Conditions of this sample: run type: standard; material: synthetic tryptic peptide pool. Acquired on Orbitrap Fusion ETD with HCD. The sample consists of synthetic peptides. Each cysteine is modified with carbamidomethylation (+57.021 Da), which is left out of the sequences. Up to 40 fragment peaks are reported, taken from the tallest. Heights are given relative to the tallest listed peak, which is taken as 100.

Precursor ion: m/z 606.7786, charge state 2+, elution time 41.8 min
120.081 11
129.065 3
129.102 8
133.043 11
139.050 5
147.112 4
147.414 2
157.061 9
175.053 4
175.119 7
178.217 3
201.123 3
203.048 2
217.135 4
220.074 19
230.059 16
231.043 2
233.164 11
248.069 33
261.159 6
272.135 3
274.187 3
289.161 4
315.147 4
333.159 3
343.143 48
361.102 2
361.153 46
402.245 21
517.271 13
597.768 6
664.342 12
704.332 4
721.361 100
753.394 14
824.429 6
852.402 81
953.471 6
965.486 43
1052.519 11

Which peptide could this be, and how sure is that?
1) CSLMGFDLNR (confidence 99%)

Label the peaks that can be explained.
175.119 -> y1, 289.161 -> y2, 402.245 -> y3, 517.271 -> y4, 664.342 -> y5, 721.361 -> y6, 852.402 -> y7, 965.486 -> y8, 1052.519 -> y9, 248.069 -> b2, 361.153 -> b3, 272.135 -> y2-NH3, 704.332 -> y6-NH3, 230.059 -> b2-H2O, 343.143 -> b3-H2O, 133.043 -> a1, 220.074 -> a2, 333.159 -> a3, 597.768 -> prec-H2O++, 201.123 -> int. SL, 120.081 -> imm F

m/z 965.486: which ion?
At m/z 965.486: y8, corresponding to the last 8 residues (LMGFDLNR), charge 1+.

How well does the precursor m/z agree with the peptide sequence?
The mass error is -0.1 ppm, as the calculated m/z is 606.7786.